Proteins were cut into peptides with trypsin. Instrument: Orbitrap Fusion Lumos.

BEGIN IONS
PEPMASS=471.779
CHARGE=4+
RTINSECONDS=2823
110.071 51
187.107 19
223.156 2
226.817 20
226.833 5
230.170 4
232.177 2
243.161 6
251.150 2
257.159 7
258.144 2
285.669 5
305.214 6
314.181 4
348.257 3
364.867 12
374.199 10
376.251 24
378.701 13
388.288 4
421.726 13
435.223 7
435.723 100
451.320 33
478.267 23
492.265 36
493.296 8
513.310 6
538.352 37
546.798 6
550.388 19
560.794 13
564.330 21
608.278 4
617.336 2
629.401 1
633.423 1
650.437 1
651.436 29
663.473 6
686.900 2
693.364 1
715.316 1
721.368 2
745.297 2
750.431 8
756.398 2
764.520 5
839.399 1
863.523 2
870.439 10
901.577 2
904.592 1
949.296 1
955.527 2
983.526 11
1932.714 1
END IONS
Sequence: (tmtpro)-AHGGENIHIISK(tmtpro)
Conf.: secure, 99%
Chemical formula: C71[13C]14H140N20[15N]4O23 | Intensity explained: 67% | Bond coverage: 11 of 11 | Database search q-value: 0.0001 | Residues whose order the peaks leave open: none
Fragment ions: imm. H 110.071 | int(IH-28) 223.156 | int(IH) 251.150 | b2(2+) 257.159 | b3(2+) 285.669 | cleaved tag 305.214 | b4(2+) 314.181 | a1 348.257 | b8(3+) 374.199 | b1 376.251 | b5(2+) 378.701 | b6(2+) 435.723 | y1 451.320 | b7(2+) 492.265 | b2 513.310 | y2 538.352 | b8(2+) 560.794 | b9(2+) 617.336 | y3-18 633.423 | y3 651.436 | b5 756.398 | y4 764.520 | b6 870.439 | y5 901.577 | a7 955.527 | b7 983.526